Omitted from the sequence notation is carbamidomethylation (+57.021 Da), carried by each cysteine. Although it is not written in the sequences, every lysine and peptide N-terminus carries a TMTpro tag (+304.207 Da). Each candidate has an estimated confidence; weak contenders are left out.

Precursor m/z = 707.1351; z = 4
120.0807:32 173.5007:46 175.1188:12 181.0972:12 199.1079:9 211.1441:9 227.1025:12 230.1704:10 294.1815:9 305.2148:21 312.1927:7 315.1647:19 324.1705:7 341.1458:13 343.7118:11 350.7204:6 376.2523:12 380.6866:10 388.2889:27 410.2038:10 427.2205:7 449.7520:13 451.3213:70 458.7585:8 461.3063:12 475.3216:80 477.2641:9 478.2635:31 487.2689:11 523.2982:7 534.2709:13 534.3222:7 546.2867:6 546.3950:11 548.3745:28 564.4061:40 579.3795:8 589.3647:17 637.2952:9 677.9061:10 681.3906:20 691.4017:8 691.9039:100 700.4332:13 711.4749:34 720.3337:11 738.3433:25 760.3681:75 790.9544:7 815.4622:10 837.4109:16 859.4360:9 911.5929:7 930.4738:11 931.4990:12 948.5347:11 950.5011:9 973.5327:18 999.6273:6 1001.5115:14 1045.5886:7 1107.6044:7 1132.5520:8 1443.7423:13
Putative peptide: GDCTVLKPTLMAAVPEIMDR (secure)
Modified residues: only the fixed ones
Monoisotopic mass: 2824.5146 Da
Cleavages seen: 14 of 19
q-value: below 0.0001
Protein: Long-chain-fatty-acid--CoA ligase 4 (Acsl4, Q9QUJ7)
Protein positions: 361-380
Neutral mass: 2824.511 Da
Order not fixed by the main ion series: G1-D2, P8-T9, P15-E16, I17-D19
Peak identities: 691.9039 [b7++] | 760.3681 [y6+] | 738.3433 [b4+] | 305.2148 [intact tag] | 837.4109 [b5+] | 1001.5115 [y9+] | 534.2709 [y4+] | 1443.7423 [y13+] | 175.1188 [y1+] | 930.4738 [y8+] | 720.3337 [b4-H2O+] | 948.5347 [b12++] | 380.6866 [y6++] | 859.4360 [y7+] | 294.1815 [int. PTL-H2O] | 477.2641 [b2+] | 950.5011 [b6+] | 637.2952 [b3+] | 1132.5520 [y10+] | 790.9544 [b9++] | 312.1927 [int. PTL]
Further peaks fit a co-eluting peptide: AVPQDTGFSSLFLK, charge 3, m/z 706.74; its peaks: 451.3213 [y1+] | 475.3216 [b2+] | 564.4061 [y2+] | 700.4332 [b4+] | 711.4749 [y3+] | 815.4622 [b5+] | 911.5929 [y5+] | 973.5327 [b7+]

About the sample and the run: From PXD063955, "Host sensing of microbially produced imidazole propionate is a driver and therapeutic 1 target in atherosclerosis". The sample was obtained from Mus musculus. Proteins were cut into peptides with trypsin. Instrument: Orbitrap Fusion, HCD.